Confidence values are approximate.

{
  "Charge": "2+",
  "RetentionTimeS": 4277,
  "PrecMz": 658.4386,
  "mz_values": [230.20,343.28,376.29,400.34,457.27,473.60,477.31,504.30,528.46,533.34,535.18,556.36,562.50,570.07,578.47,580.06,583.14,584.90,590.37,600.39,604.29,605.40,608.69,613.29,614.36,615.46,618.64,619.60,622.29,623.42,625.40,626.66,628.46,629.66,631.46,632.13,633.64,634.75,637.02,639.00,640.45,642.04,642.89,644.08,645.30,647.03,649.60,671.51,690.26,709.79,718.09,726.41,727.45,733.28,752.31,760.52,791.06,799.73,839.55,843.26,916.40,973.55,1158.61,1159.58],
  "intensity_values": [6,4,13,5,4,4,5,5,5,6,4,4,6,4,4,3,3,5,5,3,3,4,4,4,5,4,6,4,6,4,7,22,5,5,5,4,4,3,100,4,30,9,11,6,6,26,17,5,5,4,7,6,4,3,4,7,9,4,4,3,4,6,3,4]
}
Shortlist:
1. [+229.1629]-LNVK[+42.0106]LTK[+229.1629] - 90%
Modifications: a TMT 6/10/11-plex tag on the N-terminus, acetylation on K4 and a TMT 6/10/11-plex tag on K7
Calculated mass: 1314.8641 Da
Matched intensity: 16%
Protein match: Adenosylhomocysteinase (AHCY, P23526)
Residues: 402-408
Precursor neutral mass: 1314.863 Da
Stretches of unproven order: none
Explained peaks: 376.29 = y1+ +K[+229.1629] | 477.31 = y2+ +T | 590.37 = y3+ +L | 760.52 = y4+ +K[+42.0106] | 973.55 = y6+ +NV | 343.28 = b1+ +[+229.1629]-L | 457.27 = b2+ +N | 556.36 = b3+ +V | 726.41 = b4+ +K[+42.0106] | 839.55 = b5+ +L | 528.46 = a3+ | 649.60 = parent-H2O++

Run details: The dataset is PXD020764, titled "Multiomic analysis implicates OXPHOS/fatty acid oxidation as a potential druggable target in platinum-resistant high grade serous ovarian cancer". Taxon: Homo sapiens. Experimental condition: material: cells; health: high grade serous ovarian cancer; extract: acetyl-lysine peptide enrichment (acetylome); multiplexed conditions: cell line pairs (platinum-sensitive and resistant), carboplatin 8 h, 24 h or vehicle, plus bridge channel. Digestion enzyme: trypsin. Tandem mass spectra were obtained on Orbitrap Fusion by means of CID fragmentation. MS2 resolution: low (0.5 m/z tolerance).